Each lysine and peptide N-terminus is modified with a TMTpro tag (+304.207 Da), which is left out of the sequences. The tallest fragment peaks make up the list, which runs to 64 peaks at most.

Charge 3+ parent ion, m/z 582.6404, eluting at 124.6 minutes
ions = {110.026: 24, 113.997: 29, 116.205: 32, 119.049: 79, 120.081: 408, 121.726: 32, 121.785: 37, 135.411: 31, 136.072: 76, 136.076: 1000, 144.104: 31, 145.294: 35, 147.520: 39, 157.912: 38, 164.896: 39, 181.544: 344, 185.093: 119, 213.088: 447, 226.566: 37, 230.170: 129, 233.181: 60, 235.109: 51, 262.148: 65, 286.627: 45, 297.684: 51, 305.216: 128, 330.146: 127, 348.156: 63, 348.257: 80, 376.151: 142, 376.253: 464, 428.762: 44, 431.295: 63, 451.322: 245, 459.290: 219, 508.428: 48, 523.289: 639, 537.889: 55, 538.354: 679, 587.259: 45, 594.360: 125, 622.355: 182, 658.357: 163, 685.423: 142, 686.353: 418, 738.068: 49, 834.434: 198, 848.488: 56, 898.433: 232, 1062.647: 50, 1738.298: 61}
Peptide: AM[Oxidation]YPDYFSK [0.99]
Modifications: oxidation on M2; Chemical formula: C69[13C]14H122N12[15N]4O22S; Monoisotopic mass: 1744.8991 Da; Matched intensity: 75%; Bonds covered: 7 of 8; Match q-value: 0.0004; Organism: Mus musculus; Residues whose order the peaks leave open: P4-D5
Annotation: 451.322: y1 | 538.354: y2 | 685.423: y3 | 848.488: y4 | 376.253: b1 | 523.289: b2 | 686.353: b3 | 898.433: b5 | 459.290: b2-CH4SO | 622.355: b3-CH4SO | 834.434: b5-CH4SO | 348.257: a1 | 658.357: a3 | 185.093: int. PD-CO | 213.088: int. PD | 235.109: int. FS | 376.151: int. YPD | 120.081: imm(F) | 136.076: imm(Y) | 305.216: intact tag

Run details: Taxonomy: Mus musculus. Sample conditions: strain: Ts65Dn x B6C3F1 offspring; material: cerebral cortex synaptic fraction; extract: Triton-insoluble synaptic fraction. Proteolysis was carried out with trypsin. MS/MS acquired on Orbitrap Fusion.